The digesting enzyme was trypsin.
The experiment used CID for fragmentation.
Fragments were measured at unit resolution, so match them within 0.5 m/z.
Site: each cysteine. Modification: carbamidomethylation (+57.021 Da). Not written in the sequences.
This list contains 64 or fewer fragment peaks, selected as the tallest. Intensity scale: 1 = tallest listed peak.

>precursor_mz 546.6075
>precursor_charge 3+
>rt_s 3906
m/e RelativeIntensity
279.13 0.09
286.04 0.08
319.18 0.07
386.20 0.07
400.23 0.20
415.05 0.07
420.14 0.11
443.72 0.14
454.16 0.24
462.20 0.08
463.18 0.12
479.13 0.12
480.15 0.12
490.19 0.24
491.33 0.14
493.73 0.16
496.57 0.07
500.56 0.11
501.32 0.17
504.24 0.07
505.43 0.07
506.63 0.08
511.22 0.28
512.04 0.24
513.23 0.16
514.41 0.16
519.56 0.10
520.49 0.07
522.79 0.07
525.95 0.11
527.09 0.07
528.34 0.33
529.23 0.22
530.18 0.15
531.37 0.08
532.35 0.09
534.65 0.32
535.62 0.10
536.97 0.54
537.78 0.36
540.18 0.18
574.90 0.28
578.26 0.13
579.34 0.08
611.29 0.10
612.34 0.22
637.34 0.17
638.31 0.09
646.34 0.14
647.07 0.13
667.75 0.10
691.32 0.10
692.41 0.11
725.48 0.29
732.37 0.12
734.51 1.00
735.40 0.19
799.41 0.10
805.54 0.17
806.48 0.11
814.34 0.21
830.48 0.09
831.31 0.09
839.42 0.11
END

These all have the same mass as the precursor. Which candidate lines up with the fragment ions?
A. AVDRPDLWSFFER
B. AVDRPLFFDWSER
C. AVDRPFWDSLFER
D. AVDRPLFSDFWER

Answer: D
The counts of b and y ions that match are 5 for A, 11 for B, 5 for C and 15 for D.

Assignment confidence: 99%
Peak labels:
mz,ion
490.19,y(3)
637.34,y(4)
319.18,y(4) 2+
839.42,y(6)
420.14,y(6) 2+
493.73,y(7) 2+
734.51,y(11) 2+
799.41,b(7)
400.23,b(7) 2+
443.72,b(8) 2+
501.32,b(9) 2+
574.90,b(10) 2+
732.37,b(12) 2+